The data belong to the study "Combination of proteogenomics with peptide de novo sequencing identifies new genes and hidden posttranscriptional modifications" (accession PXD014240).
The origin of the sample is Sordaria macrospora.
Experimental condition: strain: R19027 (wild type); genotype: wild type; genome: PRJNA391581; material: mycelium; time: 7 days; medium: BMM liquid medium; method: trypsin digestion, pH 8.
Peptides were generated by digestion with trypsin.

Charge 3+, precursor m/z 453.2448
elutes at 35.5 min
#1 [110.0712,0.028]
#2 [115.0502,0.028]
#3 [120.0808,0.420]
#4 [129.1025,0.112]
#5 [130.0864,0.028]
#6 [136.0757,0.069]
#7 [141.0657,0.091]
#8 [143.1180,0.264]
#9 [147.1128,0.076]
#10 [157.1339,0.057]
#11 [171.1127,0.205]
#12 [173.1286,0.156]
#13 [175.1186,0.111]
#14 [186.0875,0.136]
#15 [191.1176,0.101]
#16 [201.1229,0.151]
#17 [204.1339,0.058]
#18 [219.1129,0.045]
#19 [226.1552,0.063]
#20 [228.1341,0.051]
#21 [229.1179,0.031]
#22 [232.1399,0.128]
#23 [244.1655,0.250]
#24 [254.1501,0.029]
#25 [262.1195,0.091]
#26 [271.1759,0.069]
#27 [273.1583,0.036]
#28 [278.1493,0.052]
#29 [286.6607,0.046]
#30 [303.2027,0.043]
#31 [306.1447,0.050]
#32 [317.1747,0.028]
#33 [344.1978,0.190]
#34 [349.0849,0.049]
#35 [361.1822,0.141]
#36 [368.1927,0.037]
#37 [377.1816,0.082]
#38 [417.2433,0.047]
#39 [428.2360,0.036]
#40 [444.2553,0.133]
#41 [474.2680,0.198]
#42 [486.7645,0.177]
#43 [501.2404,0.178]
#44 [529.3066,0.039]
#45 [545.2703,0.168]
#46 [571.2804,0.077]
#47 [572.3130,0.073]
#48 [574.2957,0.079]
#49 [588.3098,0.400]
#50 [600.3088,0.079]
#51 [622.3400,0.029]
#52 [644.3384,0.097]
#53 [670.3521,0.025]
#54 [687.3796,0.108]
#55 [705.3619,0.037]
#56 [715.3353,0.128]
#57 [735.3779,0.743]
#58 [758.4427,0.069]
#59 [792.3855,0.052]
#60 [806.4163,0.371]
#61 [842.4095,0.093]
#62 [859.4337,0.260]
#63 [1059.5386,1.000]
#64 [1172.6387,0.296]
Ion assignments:
y1	175.1186
y5	574.2957
y6	687.3796
y6++	344.1978
y8	859.4337
y9++	486.7645
y10	1059.5386
y11	1172.6387
y12++	622.3400
b2	115.0502
b3	186.0875
y4-NH3	428.2360
y6-NH3	670.3521
y8-NH3	842.4095
b5-H2O	368.1927
Potential peptides: {"GGALSIGDLEGGRR": 0.99}
Modified residues: none
Molecular formula: C55H96N20O20
Theoretical neutral mass: 1356.7110 Da
Precursor error: +1.2 ppm
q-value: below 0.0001
Protein match: LEO1 protein (SMACR_04593, A0A8S9A1F7)
Residues: 288-301
Organism: Sordaria macrospora
Precursor neutral mass: 1356.713 Da